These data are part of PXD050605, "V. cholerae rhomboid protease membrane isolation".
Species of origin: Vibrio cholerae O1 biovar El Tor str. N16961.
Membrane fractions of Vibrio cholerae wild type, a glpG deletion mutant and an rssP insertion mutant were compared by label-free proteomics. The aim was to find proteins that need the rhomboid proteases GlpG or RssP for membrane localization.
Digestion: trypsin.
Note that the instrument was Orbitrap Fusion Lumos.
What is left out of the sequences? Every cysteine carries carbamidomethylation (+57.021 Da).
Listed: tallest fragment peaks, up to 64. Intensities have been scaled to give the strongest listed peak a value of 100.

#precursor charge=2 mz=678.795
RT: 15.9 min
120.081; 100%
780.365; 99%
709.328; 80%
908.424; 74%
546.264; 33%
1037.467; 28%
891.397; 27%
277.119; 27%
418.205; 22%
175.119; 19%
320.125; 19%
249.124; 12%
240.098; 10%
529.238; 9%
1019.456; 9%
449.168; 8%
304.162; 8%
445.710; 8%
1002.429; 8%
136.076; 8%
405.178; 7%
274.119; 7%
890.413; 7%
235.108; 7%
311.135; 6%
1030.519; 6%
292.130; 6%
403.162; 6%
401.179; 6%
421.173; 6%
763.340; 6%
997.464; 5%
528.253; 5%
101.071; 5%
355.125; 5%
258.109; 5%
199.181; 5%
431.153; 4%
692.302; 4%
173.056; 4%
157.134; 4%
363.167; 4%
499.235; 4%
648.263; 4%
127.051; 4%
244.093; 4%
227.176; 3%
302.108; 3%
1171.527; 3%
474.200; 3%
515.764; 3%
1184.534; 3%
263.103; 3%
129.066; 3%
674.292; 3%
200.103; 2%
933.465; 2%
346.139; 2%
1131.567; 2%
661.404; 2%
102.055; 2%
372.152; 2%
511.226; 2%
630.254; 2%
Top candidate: GDFEQAYQNER (99%)
Molecular formula: C57H81N17O22; Backbone bonds with an ion: 9 of 10; Protein: Periplasmic chaperone PpiD (VC_1918, Q9KQT0); Residues: 53-63; Stretches of unproven order: G1-D2
Ions assigned: 101.071 Imm-Q | 102.055 Imm-E | 120.081 Imm-F | 136.076 Imm-Y | 173.056 b2 | 175.119 y1 | 200.103 QA internal | 235.108 AY internal | 240.098 EQ-H2O internal | 244.093 NE internal | 249.124 FE-CO internal | 258.109 EQ internal | 263.103 DF internal | 277.119 FE internal | 292.130 a3 | 304.162 y2 | 320.125 b3 | 363.167 QAY internal | 372.152 QNE internal | 401.179 y3-NH3 | 405.178 FEQ internal | 418.205 y3 | 421.173 a4 | 431.153 b4-H2O | 445.710 y7-H2O++ | 449.168 b4 | 528.253 y4-H2O | 529.238 y4-NH3 | 546.264 y4 | 630.254 b6-H2O | 648.263 b6 | 692.302 y5-NH3 | 709.328 y5 | 763.340 y6-NH3 | 780.365 y6 | 890.413 y7-H2O | 891.397 y7-NH3 | 908.424 y7 | 1019.456 y8-H2O | 1037.467 y8 | 1184.534 y9